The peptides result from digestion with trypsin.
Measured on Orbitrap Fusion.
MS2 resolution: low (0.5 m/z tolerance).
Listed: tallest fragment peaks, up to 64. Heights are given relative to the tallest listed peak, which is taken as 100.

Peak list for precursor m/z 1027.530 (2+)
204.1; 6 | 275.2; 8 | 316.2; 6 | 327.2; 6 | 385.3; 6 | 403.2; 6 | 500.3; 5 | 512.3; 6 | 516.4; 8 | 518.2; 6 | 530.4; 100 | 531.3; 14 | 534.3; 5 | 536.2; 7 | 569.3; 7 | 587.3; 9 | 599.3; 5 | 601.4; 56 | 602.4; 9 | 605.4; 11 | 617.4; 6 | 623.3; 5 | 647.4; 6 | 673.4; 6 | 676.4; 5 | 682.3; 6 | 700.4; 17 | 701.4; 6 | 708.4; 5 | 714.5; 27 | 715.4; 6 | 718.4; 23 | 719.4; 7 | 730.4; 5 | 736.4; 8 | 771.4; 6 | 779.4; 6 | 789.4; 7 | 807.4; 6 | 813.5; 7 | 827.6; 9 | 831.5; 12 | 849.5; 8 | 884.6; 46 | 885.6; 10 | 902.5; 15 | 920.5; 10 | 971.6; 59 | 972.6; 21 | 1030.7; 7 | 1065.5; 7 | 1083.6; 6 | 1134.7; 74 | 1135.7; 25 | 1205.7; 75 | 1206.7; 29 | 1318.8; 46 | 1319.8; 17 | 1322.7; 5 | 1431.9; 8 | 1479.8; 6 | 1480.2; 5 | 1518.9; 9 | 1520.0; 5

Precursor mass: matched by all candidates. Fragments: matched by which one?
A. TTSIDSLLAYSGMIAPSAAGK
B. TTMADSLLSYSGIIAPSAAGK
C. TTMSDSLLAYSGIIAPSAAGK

(C)
Matched b and y ions stand at 12 for A, 11 for B and 19 for C.

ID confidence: firm
Fragment assignments: 204.1 is y2, 275.2 is y3, 530.4 is y6, 601.4 is y7, 714.5 is y8, 827.6 is y9, 884.6 is y10, 971.6 is y11, 1134.7 is y12, 1205.7 is y13, 1318.8 is y14, 1431.9 is y15, 1518.9 is y16, 536.2 is b5, 623.3 is b6, 736.4 is b7, 849.5 is b8, 920.5 is b9, 1083.6 is b10, 512.3 is y6-H2O, 316.2 is b3-H2O, 403.2 is b4-H2O, 518.2 is b5-H2O, 605.4 is b6-H2O, 718.4 is b7-H2O, 831.5 is b8-H2O, 902.5 is b9-H2O, 1065.5 is b10-H2O, 1322.7 is b13-H2O, 708.4 is a7, 531.3 is y6 isotope, 602.4 is y7 isotope, 715.4 is y8 isotope, 885.6 is y10 isotope, 972.6 is y11 isotope, 1135.7 is y12 isotope, 1206.7 is y13 isotope, 1319.8 is y14 isotope, 1520.0 is y16 isotope